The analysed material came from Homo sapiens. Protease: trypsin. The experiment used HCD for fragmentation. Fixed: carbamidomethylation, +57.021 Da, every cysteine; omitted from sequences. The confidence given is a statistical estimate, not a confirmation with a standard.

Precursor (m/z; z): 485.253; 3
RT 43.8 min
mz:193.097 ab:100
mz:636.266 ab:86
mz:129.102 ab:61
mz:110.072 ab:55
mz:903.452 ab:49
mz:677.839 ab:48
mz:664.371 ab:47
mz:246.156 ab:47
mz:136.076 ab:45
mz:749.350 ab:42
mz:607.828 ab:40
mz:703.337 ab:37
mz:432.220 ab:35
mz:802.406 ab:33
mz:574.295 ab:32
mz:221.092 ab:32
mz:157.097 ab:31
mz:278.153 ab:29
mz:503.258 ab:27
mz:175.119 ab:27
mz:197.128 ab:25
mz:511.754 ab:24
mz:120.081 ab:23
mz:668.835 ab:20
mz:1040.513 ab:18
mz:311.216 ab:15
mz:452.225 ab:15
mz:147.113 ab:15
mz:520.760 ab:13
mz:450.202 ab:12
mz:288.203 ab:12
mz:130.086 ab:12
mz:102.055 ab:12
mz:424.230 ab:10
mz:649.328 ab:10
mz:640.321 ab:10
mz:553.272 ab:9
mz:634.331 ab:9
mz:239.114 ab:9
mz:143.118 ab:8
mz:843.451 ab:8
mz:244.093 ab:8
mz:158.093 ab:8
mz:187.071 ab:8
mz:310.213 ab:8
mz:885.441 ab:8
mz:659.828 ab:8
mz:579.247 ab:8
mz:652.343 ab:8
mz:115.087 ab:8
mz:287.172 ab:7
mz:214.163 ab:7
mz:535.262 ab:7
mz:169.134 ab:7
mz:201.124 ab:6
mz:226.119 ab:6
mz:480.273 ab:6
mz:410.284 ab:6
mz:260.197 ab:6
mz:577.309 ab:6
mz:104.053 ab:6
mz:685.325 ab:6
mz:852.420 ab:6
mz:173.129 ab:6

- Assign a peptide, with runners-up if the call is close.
  VGSGLHTVEAAGEAR (0.99)

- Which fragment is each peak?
  y1 at 175.119 | y2 at 246.156 | y4 at 432.220 | y5 at 503.258 | y6 at 574.295 | y7 at 703.337 | y8 at 802.406 | y9 at 903.452 | y10 at 1040.513 | y10++ at 520.760 | y13++ at 649.328 | y14++ at 677.839 | y14+++ at 452.225 | b2 at 157.097 | b7 at 652.343 | b14++ at 640.321 | y1-NH3 at 158.093 | y7-H2O at 685.325 | y9-H2O at 885.441 | y10-H2O++ at 511.754 | y14-H2O++ at 668.835 | b3-H2O at 226.119 | b7-H2O at 634.331 | a2 at 129.102 | TV-CO internal at 173.129 | GE internal at 187.071 | TV internal at 201.124 | HT internal at 239.114 | E immonium at 102.055 | H immonium at 110.072